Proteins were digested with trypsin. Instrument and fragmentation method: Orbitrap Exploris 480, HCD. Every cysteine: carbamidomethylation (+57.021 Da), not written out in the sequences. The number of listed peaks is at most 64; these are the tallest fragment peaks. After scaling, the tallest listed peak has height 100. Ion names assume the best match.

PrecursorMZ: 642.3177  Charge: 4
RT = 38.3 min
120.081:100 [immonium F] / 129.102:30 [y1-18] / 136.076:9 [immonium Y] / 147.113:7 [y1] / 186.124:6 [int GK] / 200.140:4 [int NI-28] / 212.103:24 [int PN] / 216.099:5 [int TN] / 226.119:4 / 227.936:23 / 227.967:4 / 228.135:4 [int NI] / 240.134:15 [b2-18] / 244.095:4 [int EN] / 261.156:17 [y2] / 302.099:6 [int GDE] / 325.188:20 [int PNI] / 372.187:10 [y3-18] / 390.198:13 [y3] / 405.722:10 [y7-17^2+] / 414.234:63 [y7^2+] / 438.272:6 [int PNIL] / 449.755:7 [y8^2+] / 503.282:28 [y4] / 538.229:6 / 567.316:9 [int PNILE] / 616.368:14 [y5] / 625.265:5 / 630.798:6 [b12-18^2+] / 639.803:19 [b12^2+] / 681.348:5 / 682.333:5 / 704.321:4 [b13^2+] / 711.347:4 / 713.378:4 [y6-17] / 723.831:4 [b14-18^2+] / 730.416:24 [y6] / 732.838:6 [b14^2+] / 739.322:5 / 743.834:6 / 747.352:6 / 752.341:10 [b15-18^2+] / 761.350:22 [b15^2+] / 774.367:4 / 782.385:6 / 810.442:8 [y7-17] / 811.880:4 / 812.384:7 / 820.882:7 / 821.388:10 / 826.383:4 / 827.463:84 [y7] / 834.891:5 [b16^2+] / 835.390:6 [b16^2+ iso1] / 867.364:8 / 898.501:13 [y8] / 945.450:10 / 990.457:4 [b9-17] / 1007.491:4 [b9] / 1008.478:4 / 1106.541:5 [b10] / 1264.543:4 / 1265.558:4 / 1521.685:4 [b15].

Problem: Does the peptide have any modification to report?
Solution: No, there is none to report.

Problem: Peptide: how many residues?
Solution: It has 24 residues.

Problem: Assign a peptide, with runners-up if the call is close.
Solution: EKYGKDATNVGDEGGFAPNILENK
Certainty: 0.99
Other possibilities: n/a
Further peaks fit a co-eluting peptide: DHADVSNQLYACYAIGK/3 at m/z 642.30, with 538.229 b5, 711.347 y6, 782.385 y7, 867.364 b8, 945.450 y8